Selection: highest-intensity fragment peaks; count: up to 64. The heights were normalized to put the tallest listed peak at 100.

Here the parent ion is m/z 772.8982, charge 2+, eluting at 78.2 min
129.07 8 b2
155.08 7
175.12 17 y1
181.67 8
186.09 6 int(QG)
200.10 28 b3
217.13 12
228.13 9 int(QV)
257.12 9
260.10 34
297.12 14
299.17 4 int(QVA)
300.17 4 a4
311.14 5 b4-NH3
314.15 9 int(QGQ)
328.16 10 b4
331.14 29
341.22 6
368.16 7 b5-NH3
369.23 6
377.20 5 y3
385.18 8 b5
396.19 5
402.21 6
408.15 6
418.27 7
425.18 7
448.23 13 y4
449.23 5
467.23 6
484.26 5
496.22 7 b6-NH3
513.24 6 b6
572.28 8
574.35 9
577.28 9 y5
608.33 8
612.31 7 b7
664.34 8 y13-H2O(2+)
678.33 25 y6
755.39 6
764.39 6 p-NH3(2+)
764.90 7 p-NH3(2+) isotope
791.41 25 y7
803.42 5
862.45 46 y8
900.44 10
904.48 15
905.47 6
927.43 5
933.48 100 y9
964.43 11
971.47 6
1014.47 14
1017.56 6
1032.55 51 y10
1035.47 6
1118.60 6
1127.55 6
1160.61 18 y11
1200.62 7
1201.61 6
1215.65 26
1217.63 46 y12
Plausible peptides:
1. AGAQGQVAAITEAAMR (confidence 0.99)
Modified residues: none | Formula: C63H109N21O22S | Explained intensity: 59% | Backbone bonds with an ion: 13 of 15 | From protein: Phosphoserine phosphatase SerB2 (serB2, O53289) | Protein positions: 203-218 | Taxon: Mycobacterium tuberculosis
Further peaks fit a co-eluting peptide: AANYLSGDFAAQYR [z=2] - 257.12: b3 | 927.43: y8 | 1014.47: y9 | 1127.55: y10

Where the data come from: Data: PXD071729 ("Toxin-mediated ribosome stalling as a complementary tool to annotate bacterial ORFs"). Taxonomy: Mycobacterium tuberculosis H37Rv. Digestion protease: trypsin. The instrument in this experiment was Orbitrap Eclipse.